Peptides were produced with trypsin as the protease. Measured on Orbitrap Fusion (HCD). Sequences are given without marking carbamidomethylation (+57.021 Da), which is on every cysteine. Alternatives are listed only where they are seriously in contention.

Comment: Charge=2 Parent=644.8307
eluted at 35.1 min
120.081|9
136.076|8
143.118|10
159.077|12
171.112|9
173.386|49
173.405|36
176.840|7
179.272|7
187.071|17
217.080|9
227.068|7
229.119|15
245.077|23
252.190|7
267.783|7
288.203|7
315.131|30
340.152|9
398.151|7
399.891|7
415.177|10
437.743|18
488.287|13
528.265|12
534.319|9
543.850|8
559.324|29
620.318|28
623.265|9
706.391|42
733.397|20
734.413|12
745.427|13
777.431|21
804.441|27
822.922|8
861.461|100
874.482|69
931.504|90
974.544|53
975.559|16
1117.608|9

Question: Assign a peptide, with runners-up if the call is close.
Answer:
1) EDIGPAFAAELR (confident, 99%)

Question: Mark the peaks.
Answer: 120.081 imm(F), 217.080 a2, 227.068 b2-H2O, 245.077 b2, 288.203 y2, 340.152 b3-H2O, 415.177 b4, 437.743 y8²⁺, 488.287 y4, 559.324 y5, 706.391 y6, 777.431 y7, 874.482 y8, 931.504 y9

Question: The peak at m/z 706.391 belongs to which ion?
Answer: m/z 706.391 corresponds to y6, i.e. the last 6 residues (FAAELR), charge 1+.

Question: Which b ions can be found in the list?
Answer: b2 and b4.

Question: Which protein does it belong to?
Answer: UTP--glucose-1-phosphate uridylyltransferase (gtaB, A0A0D8FWZ8), residues 273 to 284.